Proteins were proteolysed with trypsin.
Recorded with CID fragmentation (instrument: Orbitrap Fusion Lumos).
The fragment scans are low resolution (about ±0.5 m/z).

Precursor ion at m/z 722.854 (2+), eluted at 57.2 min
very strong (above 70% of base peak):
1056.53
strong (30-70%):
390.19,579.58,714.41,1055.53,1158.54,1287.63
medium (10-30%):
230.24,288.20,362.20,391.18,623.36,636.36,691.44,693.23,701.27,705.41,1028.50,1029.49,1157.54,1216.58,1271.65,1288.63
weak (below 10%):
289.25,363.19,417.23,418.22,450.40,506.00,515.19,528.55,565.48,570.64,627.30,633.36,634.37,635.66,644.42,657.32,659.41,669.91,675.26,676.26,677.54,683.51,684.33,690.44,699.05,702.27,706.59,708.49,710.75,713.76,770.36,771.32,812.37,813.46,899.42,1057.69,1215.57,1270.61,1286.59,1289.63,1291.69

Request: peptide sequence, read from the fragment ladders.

With a charge of 2+, the precursor at m/z 722.854 amounts to 1443.693 Da as a neutral molecule.

Starting from water plus a proton (19.018), the y series reads from the C-terminus:
y2 288.20: +269.18 = a gap that may be L/I + R (this step gives no order)
y3 417.23: +129.03 = E
y5 633.36: +216.13 = a gap that may be D + T, or E + S (this step gives no order)
y6 770.36: +137.00 = H
y(n) 1055.53: +285.17 = a gap that may be E + R, or V + W (this step gives no order)
Gap between the last y ion and the whole peptide (MH+): 389.17 = C(+57.02) with the terminal +229.16

The b ladder begins at 1.007 (a proton) and is read from the N-terminus:
b1 390.19: +389.18 = C(+57.02) with the terminal +229.16
b(n) 675.26: +285.07 = a gap that may be E + R, or V + W (this step gives no order)
b(n) 812.37: +137.11 = H
b(n) 899.42: +87.05 = S
b(n) 1028.50: +129.08 = E
b(n) 1157.54: +129.04 = E
b(n) 1270.61: +113.07 = L/I
The whole peptide (MH+ - H2O) lies 156.08 above the last b ion, matching R

Sequence with mass gaps: [TMT6plex]-C[Carbamidomethyl]<gap 285.07>HSEELR. L is written for L/I.

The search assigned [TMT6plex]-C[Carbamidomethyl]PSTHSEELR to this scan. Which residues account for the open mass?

PST weighs 285.132, for the gap of 285.07.
Peptide mass: 1443.698 Da (calculated).

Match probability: 0.99
Ion assignments:
| m/z | ion |
|---|---|
| 288.20 | y2 |
| 362.20 | a1 |
| 390.19 | b1 |
| 391.18 | b1 M+1 |
| 417.23 | y3 |
| 579.58 | b8++ |
| 633.36 | y5 |
| 657.32 | b4-H2O |
| 675.26 | b4 |
| 676.26 | b4 M+1 |
| 770.36 | y6 |
| 812.37 | b5 |
| 813.46 | b5 M+1 |
| 899.42 | b6 |
| 1028.50 | b7 |
| 1055.53 | y9 |
| 1157.54 | b8 |
| 1270.61 | b9 |